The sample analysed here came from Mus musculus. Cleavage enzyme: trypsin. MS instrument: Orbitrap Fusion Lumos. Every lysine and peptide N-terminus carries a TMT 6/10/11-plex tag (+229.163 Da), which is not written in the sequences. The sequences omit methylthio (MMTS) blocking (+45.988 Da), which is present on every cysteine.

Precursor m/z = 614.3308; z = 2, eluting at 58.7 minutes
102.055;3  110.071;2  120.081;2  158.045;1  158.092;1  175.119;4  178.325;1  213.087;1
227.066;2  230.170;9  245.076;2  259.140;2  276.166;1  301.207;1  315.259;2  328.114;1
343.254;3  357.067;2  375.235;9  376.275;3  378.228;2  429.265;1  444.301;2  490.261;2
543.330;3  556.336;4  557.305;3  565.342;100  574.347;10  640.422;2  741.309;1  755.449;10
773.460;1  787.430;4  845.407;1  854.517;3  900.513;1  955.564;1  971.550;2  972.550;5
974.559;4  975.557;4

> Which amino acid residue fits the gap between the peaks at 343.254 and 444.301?
The match is threonine (T): gap 101.047, residue mass 101.048.

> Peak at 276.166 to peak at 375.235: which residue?
They sit 99.069 apart, and that matches valine (V) (residue mass 99.068).

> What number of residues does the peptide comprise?
The peptide has 8 residues.

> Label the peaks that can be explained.
175.119 (y1 +R); 276.166 (y2 +T); 375.235 (y3 +V); 490.261 (y4 +D); 343.254 (b1 +I); 444.301 (b2 +T); 158.092 (y1-NH3); 259.140 (y2-NH3); 787.430 (y7-H3PO4); 640.422 (b4-H3PO4); 755.449 (b5-H3PO4); 854.517 (b6-H3PO4); 955.564 (b7-H3PO4); 315.259 (a1); 565.342 (precursor-H3PO4++); 230.170 (whole tag)

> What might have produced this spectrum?
ITLT[Phospho]DVTR (98%)

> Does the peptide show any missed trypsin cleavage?
There are none.

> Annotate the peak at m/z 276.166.
The m/z 276.166 peak is y2, meaning the last 2 residues (TR), charge 1+.

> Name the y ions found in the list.
y1, y2, y3 and y4.

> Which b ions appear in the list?
b1 and b2.